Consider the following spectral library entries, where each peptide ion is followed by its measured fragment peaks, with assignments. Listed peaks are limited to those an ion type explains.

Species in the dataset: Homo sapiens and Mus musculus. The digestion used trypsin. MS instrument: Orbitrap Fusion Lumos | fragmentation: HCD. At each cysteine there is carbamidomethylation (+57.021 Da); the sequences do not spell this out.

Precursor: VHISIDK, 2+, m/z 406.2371
Mz: 147.113 | rel: 459 | label: y1
Mz: 173.129 | rel: 38 | label: int(IS-CO)
Mz: 201.123 | rel: 97 | label: int(IS)
Mz: 209.140 | rel: 218 | label: a2
Mz: 223.155 | rel: 149 | label: int(HI-CO)
Mz: 237.135 | rel: 805 | label: b2
Mz: 244.129 | rel: 61 | label: y2-H2O
Mz: 245.113 | rel: 31 | label: y2-NH3
Mz: 251.150 | rel: 172 | label: int(HI)
Mz: 262.140 | rel: 370 | label: y2
Mz: 316.150 | rel: 56 | label: int(SID)
Mz: 338.183 | rel: 41 | label: int(HIS)
Mz: 347.698 | rel: 30 | label: y6-H2O^2+
Mz: 350.219 | rel: 175 | label: b3
Mz: 356.703 | rel: 999 | label: y6^2+
Mz: 375.224 | rel: 150 | label: y3
Mz: 397.232 | rel: 28 | label: prec-H2O^2+
Mz: 419.240 | rel: 58 | label: b4-H2O
Mz: 429.233 | rel: 73 | label: int(ISID)
Mz: 437.250 | rel: 70 | label: b4
Mz: 451.266 | rel: 37 | label: int(HISI)
Mz: 462.256 | rel: 430 | label: y4
Mz: 532.324 | rel: 56 | label: b5-H2O
Mz: 557.330 | rel: 44 | label: y5-H2O
Mz: 575.339 | rel: 722 | label: y5
Mz: 665.361 | rel: 51 | label: b6
Mz: 712.398 | rel: 153 | label: y6
ID confidence: high, 99%

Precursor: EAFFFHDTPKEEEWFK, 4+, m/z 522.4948
Mz: 147.113 | rel: 326 | label: y1
Mz: 159.092 | rel: 231 | label: imm(W)
Mz: 173.092 | rel: 224 | label: a2
Mz: 183.076 | rel: 307 | label: b2-H2O
Mz: 201.087 | rel: 61 | label: b2
Mz: 226.155 | rel: 146 | label: int(PK)
Mz: 253.093 | rel: 208 | label: int(HD)
Mz: 267.150 | rel: 999 | label: int(FF-CO)
Mz: 285.135 | rel: 320 | label: int(FH)
Mz: 294.181 | rel: 358 | label: y2
Mz: 295.144 | rel: 360 | label: int(FF)
Mz: 330.145 | rel: 93 | label: b3-H2O
Mz: 354.141 | rel: 113 | label: int(HDT)
Mz: 400.161 | rel: 153 | label: int(FHD)
Mz: 432.203 | rel: 177 | label: int(FFH)
Mz: 480.261 | rel: 223 | label: y3
Mz: 482.561 | rel: 429 | label: y11^3+
Mz: 501.210 | rel: 89 | label: int(FHDT)
Mz: 531.585 | rel: 564 | label: y12^3+
Mz: 546.772 | rel: 269 | label: y8^2+
Mz: 547.229 | rel: 154 | label: int(FFHD)
Mz: 580.607 | rel: 969 | label: y13^3+
Mz: 597.296 | rel: 172 | label: y9^2+
Mz: 597.797 | rel: 178 | label: y9^2+ iso1
Mz: 609.304 | rel: 157 | label: y4
Mz: 629.630 | rel: 354 | label: y14^3+
Mz: 645.803 | rel: 96 | label: y10-H2O^2+
Mz: 654.810 | rel: 352 | label: y10^2+
Mz: 714.333 | rel: 150 | label: y11-H2O^2+
Mz: 723.339 | rel: 779 | label: y11^2+
Mz: 723.839 | rel: 936 | label: y11^2+ iso1
Mz: 738.345 | rel: 286 | label: y5
Mz: 795.348 | rel: 100 | label: b13-H2O^2+
Mz: 796.872 | rel: 645 | label: y12^2+
Mz: 849.375 | rel: 56 | label: y6-H2O
Mz: 867.388 | rel: 421 | label: y6
Mz: 870.406 | rel: 149 | label: y13^2+
Mz: 870.909 | rel: 302 | label: y13^2+ iso1
Mz: 1092.533 | rel: 196 | label: y8
Mz: 1193.583 | rel: 105 | label: y9
Mz: 1308.615 | rel: 128 | label: y10
ID confidence: high, 99%

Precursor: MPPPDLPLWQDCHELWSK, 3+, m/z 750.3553
Mz: 147.113 | rel: 26 | label: y1
Mz: 159.092 | rel: 65 | label: imm(W)
Mz: 201.106 | rel: 179 | label: a2
Mz: 216.135 | rel: 11 | label: y2-H2O
Mz: 229.101 | rel: 84 | label: b2
Mz: 234.145 | rel: 66 | label: y2
Mz: 308.143 | rel: 14 | label: b3-H2O
Mz: 310.140 | rel: 63 | label: int(PPD)
Mz: 326.154 | rel: 88 | label: b3
Mz: 326.172 | rel: 29 | label: int(PDL)
Mz: 400.209 | rel: 12 | label: y6^2+
Mz: 407.193 | rel: 22 | label: int(PPPD)
Mz: 420.225 | rel: 65 | label: y3
Mz: 423.224 | rel: 104 | label: int(PPDL)
Mz: 480.224 | rel: 36 | label: y7^2+
Mz: 520.277 | rel: 37 | label: int(PPPDL)
Mz: 533.309 | rel: 53 | label: y4
Mz: 538.235 | rel: 12 | label: b5
Mz: 593.257 | rel: 15 | label: y9-NH3^2+
Mz: 633.361 | rel: 51 | label: int(PPDLPL)
Mz: 641.974 | rel: 31 | label: y15^3+
Mz: 642.308 | rel: 56 | label: y15^3+ iso1
Mz: 651.317 | rel: 14 | label: b6
Mz: 662.352 | rel: 30 | label: y5
Mz: 674.325 | rel: 286 | label: y16^3+
Mz: 674.659 | rel: 388 | label: y16^3+ iso1
Mz: 694.807 | rel: 27 | label: y10^2+
Mz: 706.676 | rel: 158 | label: y17^3+
Mz: 707.010 | rel: 261 | label: y17^3+ iso1
Mz: 799.413 | rel: 31 | label: y6
Mz: 799.875 | rel: 100 | label: y12^2+
Mz: 856.416 | rel: 41 | label: y13^2+
Mz: 856.917 | rel: 56 | label: y13^2+ iso1
Mz: 861.453 | rel: 25 | label: b8
Mz: 913.929 | rel: 24 | label: y14^2+
Mz: 953.451 | rel: 11 | label: y15-H2O^2+
Mz: 953.949 | rel: 19 | label: y15-NH3^2+
Mz: 959.441 | rel: 64 | label: y7
Mz: 962.456 | rel: 156 | label: y15^2+
Mz: 962.957 | rel: 205 | label: y15^2+ iso1
Mz: 1001.978 | rel: 38 | label: y16-H2O^2+
Mz: 1002.478 | rel: 76 | label: y16-NH3^2+
Mz: 1010.983 | rel: 665 | label: y16^2+
Mz: 1011.484 | rel: 999 | label: y16^2+ iso1
Mz: 1059.508 | rel: 53 | label: y17^2+
Mz: 1060.010 | rel: 103 | label: y17^2+ iso1
Mz: 1074.467 | rel: 77 | label: y8
Mz: 1185.502 | rel: 28 | label: y9-NH3
Mz: 1202.525 | rel: 61 | label: y9
Mz: 1388.603 | rel: 58 | label: y10
Mz: 1501.683 | rel: 12 | label: y11
Mz: 1502.692 | rel: 15 | label: y11 iso1
Mz: 1598.739 | rel: 92 | label: y12
Mz: 1599.741 | rel: 105 | label: y12 iso1
Mz: 1711.820 | rel: 12 | label: y13
Mz: 1712.824 | rel: 15 | label: y13 iso1
ID confidence: high, 99%